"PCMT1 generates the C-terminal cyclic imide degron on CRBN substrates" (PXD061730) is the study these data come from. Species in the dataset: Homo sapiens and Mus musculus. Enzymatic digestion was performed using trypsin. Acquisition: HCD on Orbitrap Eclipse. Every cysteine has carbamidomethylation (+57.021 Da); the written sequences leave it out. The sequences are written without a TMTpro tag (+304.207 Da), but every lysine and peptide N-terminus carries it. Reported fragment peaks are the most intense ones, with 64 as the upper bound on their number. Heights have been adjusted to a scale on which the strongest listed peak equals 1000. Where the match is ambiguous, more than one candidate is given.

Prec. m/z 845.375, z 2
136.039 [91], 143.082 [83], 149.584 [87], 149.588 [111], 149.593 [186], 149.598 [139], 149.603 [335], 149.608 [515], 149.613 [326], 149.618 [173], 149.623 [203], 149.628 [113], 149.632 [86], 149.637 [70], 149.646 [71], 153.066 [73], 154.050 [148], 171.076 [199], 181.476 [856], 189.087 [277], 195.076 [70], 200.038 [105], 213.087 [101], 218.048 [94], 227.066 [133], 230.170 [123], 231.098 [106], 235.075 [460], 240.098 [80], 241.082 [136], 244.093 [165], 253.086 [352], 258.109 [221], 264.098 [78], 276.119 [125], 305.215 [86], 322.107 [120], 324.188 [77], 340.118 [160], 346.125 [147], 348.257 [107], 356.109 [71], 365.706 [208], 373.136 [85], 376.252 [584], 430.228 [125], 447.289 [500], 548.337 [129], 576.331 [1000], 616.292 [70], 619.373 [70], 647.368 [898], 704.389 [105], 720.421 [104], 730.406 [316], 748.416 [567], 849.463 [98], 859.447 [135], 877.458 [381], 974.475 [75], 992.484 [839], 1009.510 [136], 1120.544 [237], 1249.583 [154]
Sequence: AAEATEDQETSM[Oxidation]S [very strong]
Intensity explained: 62% | Bond coverage: 11 of 12 | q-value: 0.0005 | Source protein: Caytaxin (Atcay, Q8BHE3) | Organism: Mus musculus | Measured neutral mass: 1688.735 Da
Assigned peaks: 189.087 (y(2)-CH4SO); 213.087 (internal TE-H2O); 231.098 (internal TE); 235.075 (y(2)-H2O); 240.098 (internal QE-H2O); 244.093 (internal DQ); 253.086 (y(2)); 258.109 (internal QE); 276.119 (y(3)-CH4SO); 305.215 (tag ion); 322.107 (y(3)-H2O); 340.118 (y(3)); 346.125 (internal TED); 348.257 (a(1)); 373.136 (internal EDQ); 376.252 (b(1)); 447.289 (b(2)); 548.337 (a(3)); 576.331 (b(3)); 619.373 (a(4)); 647.368 (b(4)); 720.421 (a(5)); 730.406 (b(5)-H2O); 748.416 (b(5)); 849.463 (a(6)); 859.447 (b(6)-H2O); 877.458 (b(6)); 974.475 (b(7)-H2O); 992.484 (b(7)); 1120.544 (b(8)); 1249.583 (b(9))